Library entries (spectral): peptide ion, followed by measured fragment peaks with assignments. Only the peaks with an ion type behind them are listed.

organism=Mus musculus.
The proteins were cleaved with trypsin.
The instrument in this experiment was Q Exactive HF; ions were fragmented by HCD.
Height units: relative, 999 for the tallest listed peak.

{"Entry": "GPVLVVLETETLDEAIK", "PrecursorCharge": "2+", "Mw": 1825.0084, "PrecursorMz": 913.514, "mass_to_charge": [127.087, 129.102, 130.086, 147.113, 155.081, 157.133, 169.133, 185.129, 185.165, 187.144, 197.129, 199.144, 201.087, 201.123, 213.087, 213.160, 215.139, 226.155, 229.119, 231.096, 236.140, 243.134, 245.076, 254.150, 260.197, 310.212, 312.228, 316.115, 331.234, 339.239, 367.234, 409.279, 438.309, 448.292, 460.276, 466.302, 537.374, 565.372, 575.307, 678.455, 688.386, 789.437, 918.480, 1019.525, 1130.557, 1148.568, 1261.658, 1360.729, 1459.784], "RelativeIntensity": [400, 523, 127, 208, 749, 89, 512, 87, 309, 90, 290, 83, 69, 151, 151, 268, 122, 407, 107, 78, 110, 119, 92, 999, 148, 152, 92, 82, 132, 619, 728, 71, 473, 74, 334, 599, 216, 223, 206, 71, 107, 262, 137, 368, 85, 283, 390, 490, 186], "label": ["a2", "y1-H2O", "y1-NH3", "y1", "b2", "internal AI-CO", "internal PV-CO", "internal AI", "internal VL-CO", "internal TL-CO", "internal PV", "internal VV", "internal EA", "internal LD-CO", "internal ET-H2O", "internal VL", "internal TL", "a3", "internal LD", "internal ET", "b3-H2O", "internal LE", "internal DE", "b3", "y2", "internal PVL", "internal VLV", "internal DEA", "y3", "a4", "b4", "internal PVLV", "a5", "b5-H2O", "y4", "b5", "a6", "b6", "y5", "b7", "y6", "y7", "y8", "y9", "y10-H2O", "y10", "y11", "y12", "y13"]}
Conf.: 0.99

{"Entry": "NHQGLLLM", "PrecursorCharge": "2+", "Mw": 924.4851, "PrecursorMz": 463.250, "mass_to_charge": [150.058, 235.084, 252.109, 263.140, 299.171, 380.165, 420.164, 436.230, 437.189, 522.278, 533.246, 550.272, 635.363, 646.327, 663.355], "RelativeIntensity": [999, 108, 578, 855, 105, 201, 104, 112, 189, 213, 196, 690, 153, 184, 560], "label": ["y1", "b2-NH3", "b2", "y2", "internal QGL", "b3", "b4-NH3", "internal HQGL", "b4", "a5", "b5-NH3", "b5", "a6", "b6-NH3", "b6"]}
Conf.: 0.98

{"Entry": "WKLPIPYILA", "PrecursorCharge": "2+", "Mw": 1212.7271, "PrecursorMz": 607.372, "mass_to_charge": [136.076, 159.091, 185.128, 203.139, 298.155, 368.231, 428.264, 449.763, 525.320, 576.337, 638.400, 870.520, 898.521, 1011.609], "RelativeIntensity": [815, 530, 243, 999, 352, 127, 226, 210, 174, 153, 247, 134, 465, 170], "label": ["imm Y", "imm W", "y2-H2O", "y2", "b2-NH3", "b6++", "b3", "b7++", "b4", "y5", "b5", "a7", "b7", "b8"]}
Conf.: 0.99

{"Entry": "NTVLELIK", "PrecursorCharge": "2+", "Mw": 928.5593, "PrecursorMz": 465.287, "mass_to_charge": [129.102, 130.086, 147.113, 188.103, 198.087, 216.097, 242.186, 260.197, 297.155, 298.140, 315.165, 324.192, 342.202, 356.217, 373.281, 455.287, 469.303, 484.312, 502.323, 615.407, 714.476], "RelativeIntensity": [999, 310, 516, 512, 250, 354, 61, 385, 136, 78, 62, 70, 408, 497, 244, 190, 80, 64, 339, 771, 376], "label": ["y1-H2O", "y1-NH3", "y1", "a2", "b2-H2O", "b2", "y2-H2O", "y2", "b3-H2O", "b3-NH3", "b3", "internal VLE-H2O", "internal VLE", "internal LEL", "y3", "internal VLEL", "internal LELI", "y4-H2O", "y4", "y5", "y6"]}
Conf.: 0.99